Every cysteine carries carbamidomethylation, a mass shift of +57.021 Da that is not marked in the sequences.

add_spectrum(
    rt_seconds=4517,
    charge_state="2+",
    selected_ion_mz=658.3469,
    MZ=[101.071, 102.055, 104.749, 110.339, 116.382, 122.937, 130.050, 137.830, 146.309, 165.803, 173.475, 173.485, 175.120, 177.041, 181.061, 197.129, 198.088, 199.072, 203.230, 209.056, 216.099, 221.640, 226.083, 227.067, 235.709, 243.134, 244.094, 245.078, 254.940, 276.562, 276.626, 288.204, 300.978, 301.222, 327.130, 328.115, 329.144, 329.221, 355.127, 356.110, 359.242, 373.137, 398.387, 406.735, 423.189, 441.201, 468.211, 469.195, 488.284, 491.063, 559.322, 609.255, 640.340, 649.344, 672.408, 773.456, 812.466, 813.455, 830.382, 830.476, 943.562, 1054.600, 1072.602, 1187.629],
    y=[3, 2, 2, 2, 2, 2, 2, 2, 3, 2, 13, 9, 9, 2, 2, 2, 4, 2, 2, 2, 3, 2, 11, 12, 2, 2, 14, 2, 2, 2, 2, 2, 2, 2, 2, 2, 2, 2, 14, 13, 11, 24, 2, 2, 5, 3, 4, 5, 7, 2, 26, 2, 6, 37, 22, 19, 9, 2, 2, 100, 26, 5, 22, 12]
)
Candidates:
- QDEIGTLAEALR - very high
Chemical formula: C55H94N16O21; Intensity explained: 81%; Backbone bonds with an ion: 11 of 11; Taxon: Nitratidesulfovibrio vulgaris; Precursor neutral mass: 1314.679 Da; Order not fixed by the main ion series: none
Fragment matches:
175.12 → y1
288.20 → y2
359.24 → y3
488.28 → y4
559.32 → y5
672.41 → y6
773.46 → y7
830.48 → y8
943.56 → y9
1072.60 → y10
1187.63 → y11
244.09 → b2
373.14 → b3
812.47 → y8-H2O
813.46 → y8-NH3
406.74 → y8-H2O++
1054.60 → y10-H2O
226.08 → b2-H2O
227.07 → b2-NH3
355.13 → b3-H2O
356.11 → b3-NH3
468.21 → b4-H2O
469.20 → b4-NH3
101.07 → a1
216.10 → a2
649.34 → p-H2O++
243.13 → internal EI
245.08 → internal DE
102.06 → immonium E

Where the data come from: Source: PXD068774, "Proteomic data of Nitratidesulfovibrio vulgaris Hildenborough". Origin (species): Nitratidesulfovibrio vulgaris str. Hildenborough. The sample: strain: Hildenborough DSM 644; material: whole cell pellet; treatment: no sulfamethoxazole; dose: 0 µM; medium: hydrogen, acetate, sulfate; time: day 31, late stationary phase; extract: tryptic digest of crude extract. The peptides come from proteins digested with trypsin. Setup: Orbitrap Fusion, HCD.